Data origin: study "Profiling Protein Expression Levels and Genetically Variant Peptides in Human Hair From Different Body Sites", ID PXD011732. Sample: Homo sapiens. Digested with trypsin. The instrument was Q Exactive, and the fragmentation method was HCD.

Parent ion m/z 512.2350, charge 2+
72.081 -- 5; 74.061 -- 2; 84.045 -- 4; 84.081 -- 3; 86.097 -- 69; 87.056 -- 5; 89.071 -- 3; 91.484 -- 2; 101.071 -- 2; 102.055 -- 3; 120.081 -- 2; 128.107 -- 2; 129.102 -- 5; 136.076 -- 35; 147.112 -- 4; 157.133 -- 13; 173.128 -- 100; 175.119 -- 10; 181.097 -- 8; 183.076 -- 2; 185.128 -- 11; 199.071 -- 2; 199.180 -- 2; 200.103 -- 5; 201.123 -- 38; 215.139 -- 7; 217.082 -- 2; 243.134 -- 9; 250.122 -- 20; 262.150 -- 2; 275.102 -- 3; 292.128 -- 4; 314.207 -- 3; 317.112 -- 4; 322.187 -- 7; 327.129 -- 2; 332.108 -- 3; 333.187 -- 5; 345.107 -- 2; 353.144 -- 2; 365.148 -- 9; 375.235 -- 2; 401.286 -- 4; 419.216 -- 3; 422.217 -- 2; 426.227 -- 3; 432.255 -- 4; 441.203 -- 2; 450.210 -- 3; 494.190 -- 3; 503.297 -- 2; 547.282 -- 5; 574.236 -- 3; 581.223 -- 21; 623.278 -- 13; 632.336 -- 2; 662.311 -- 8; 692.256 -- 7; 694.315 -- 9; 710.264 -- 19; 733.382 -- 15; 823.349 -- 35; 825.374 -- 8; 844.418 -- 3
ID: SLLESEDCK
Est. probability: 99%
Theoretical neutral mass: 1022.4590 Da | Share of listed intensity explained: 61% | Backbone bonds with an ion: 7 of 8 | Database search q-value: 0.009 | Observed mass: 1022.455 Da | Stretches of unproven order: S1-L2
Interpreted peaks: y1 at 147.112; y2 at 250.122; y3 at 365.148; y4 at 494.190; y5 at 581.223; y6 at 710.264; y7 at 823.349; b2 at 201.123; b3 at 314.207; y1-18 at 129.102; y6-18 at 692.256; a2 at 173.128; internal ES-18 at 199.071; internal LE-28 at 215.139; internal ES at 217.082; internal LE at 243.134; internal SED at 332.108; Imm-E-18 at 84.045; Imm-K-17 at 84.081; Imm-L/I at 86.097; Imm-E at 102.055